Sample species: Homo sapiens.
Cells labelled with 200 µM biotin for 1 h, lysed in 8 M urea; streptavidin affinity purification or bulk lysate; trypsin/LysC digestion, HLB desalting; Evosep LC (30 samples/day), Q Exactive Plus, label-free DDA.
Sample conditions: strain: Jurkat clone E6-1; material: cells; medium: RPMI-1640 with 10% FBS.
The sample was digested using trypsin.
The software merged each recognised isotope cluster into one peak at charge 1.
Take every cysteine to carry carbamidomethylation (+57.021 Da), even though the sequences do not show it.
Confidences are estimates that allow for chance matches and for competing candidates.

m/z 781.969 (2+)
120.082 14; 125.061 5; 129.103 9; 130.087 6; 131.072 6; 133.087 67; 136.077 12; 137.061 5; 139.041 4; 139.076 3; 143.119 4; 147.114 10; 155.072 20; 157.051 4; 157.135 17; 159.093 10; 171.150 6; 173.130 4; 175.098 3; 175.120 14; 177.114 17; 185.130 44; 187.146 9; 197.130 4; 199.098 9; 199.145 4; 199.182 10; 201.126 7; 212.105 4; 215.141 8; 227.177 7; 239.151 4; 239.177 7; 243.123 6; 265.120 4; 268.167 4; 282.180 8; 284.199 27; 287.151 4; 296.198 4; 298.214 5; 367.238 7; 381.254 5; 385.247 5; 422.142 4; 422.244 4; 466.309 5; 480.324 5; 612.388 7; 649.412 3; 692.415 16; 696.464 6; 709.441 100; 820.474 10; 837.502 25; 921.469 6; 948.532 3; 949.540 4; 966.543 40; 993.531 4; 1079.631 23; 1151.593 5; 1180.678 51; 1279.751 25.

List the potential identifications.
1) ALVVTLEQPPNLLR: 0.99

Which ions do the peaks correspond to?
- 157.14: a2+
- 171.15: int(VV-CO)
- 173.13: int(VT-CO)
- 175.12: y1+
- 185.13: b2+
- 187.15: int(TL-CO)
- 197.13: int(TL-H2O)
- 199.15: int(VV)
- 199.18: int(LL-CO)
- 201.13: int(VT)
- 212.11: int(PN)
- 215.14: int(TL)
- 227.18: int(LL)
- 284.20: b3+
- 422.24: int(PPNL)
- 466.31: b5-H2O+
- 612.39: y5+
- 692.42: y6-NH3+
- 709.44: y6+
- 820.47: y7-NH3+
- 837.50: y7+
- 948.53: y8-H2O+
- 949.54: y8-H2O+ isotope
- 966.54: y8+
- 1079.63: y9+
- 1180.68: y10+
- 1279.75: y11+

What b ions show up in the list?
b2 and b3.

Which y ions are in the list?
y1, y5, y6, y7, y8, y9, y10 and y11.